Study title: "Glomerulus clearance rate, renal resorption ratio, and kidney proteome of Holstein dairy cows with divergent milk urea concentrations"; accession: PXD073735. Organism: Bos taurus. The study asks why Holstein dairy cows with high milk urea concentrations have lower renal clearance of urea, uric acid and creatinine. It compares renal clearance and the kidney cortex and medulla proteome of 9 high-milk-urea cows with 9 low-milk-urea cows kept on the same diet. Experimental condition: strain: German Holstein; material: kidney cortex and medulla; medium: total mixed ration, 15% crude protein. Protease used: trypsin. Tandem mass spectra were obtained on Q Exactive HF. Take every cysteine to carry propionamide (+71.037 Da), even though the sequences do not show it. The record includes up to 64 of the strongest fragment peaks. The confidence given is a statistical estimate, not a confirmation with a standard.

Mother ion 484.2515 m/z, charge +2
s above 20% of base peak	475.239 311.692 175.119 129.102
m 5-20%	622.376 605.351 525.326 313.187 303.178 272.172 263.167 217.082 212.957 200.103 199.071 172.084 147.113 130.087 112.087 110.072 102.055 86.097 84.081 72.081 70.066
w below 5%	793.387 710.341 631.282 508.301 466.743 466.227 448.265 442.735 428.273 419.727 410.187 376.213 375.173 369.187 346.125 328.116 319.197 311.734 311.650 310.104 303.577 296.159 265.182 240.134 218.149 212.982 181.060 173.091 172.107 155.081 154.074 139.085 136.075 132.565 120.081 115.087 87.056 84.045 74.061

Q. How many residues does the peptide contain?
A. Number of residues: 8.

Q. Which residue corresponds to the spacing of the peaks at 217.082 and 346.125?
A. The residue mass of glutamate (E) is 129.043, which matches the gap of 129.043.

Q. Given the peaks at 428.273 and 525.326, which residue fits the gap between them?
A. Spacing 97.053 -> proline (P), residue mass 97.053.

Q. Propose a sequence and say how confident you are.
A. (+42.01)-SSEPPPRR, 99%

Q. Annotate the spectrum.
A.
  175.119 y1
  428.273 y3
  525.326 y4
  263.167 y4++
  622.376 y5
  311.692 y5++
  376.213 y6++
  419.727 y7++
  217.082 b2
  346.125 b3
  793.387 b7
  508.301 y4-NH3
  605.351 y5-NH3
  303.178 y5-NH3++
  199.071 b2-H2O
  328.116 b3-H2O
  102.055 a1
  475.239 precursor-H2O++
  448.265 int(PPPR)
  70.066 P immonium
  84.045 E-H2O immonium
  112.087 R-NH3 immonium

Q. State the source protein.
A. Caspase-6 (CASP6, Q3T0P5), residues 2 to 9.

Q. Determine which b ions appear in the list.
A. b2, b3 and b7.

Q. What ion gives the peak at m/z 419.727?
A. m/z 419.727 is assigned as y7++, that is, the last 7 residues (SEPPPRR), charge 2+.

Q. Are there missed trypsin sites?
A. Count: 1. Location: after R7.